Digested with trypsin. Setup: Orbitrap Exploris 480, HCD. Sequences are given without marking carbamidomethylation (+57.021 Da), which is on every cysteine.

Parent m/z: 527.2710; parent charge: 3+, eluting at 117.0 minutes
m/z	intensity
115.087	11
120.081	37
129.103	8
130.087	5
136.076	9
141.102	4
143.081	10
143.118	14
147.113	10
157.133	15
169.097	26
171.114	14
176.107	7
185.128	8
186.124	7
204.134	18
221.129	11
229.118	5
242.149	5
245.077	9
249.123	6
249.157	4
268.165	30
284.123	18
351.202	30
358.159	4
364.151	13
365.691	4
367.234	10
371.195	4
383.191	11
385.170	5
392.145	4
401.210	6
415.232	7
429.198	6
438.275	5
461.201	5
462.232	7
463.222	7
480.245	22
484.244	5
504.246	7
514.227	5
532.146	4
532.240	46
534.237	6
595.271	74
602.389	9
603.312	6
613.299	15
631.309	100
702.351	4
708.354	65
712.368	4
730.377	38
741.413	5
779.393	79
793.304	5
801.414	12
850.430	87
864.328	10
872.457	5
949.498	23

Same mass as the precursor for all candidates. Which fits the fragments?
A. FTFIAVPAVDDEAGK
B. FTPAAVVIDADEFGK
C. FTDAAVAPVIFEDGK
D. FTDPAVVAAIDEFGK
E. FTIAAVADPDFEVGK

Answer: D
Match counts for b and y ions: 3 for A, 7 for B, 7 for C, 18 for D and 3 for E.

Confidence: 99%
Fragment assignments:
115.087,int AA-CO
120.081,F immonium
129.103,y1-H2O
130.087,y1-NH3
141.102,int PA-CO
143.081,int AA
143.118,int AV-CO
147.113,y1
157.133,int AI-CO
169.097,int PA
171.114,int AV
176.107,y3^2+
185.128,int AI
186.124,y2-H2O
204.134,y2
221.129,a2
229.118,int ID
242.149,int VAA
245.077,int DE
249.123,b2
268.165,int PAV
284.123,int DPA
351.202,y3
358.159,int IDE
364.151,b3
367.234,int PAVV
371.195,int AAID
383.191,int DPAV
385.170,int TDPA
392.145,int DEF
429.198,int AIDE
461.201,b4
462.232,y4-H2O
463.222,y4-NH3
480.245,y4
504.246,a5
514.227,b5-H2O
532.240,b5
595.271,y5
603.312,a6
613.299,b6-H2O
631.309,b6
708.354,y6
712.368,b7-H2O
730.377,b7
779.393,y7
801.414,b8
850.430,y8
872.457,b9
949.498,y9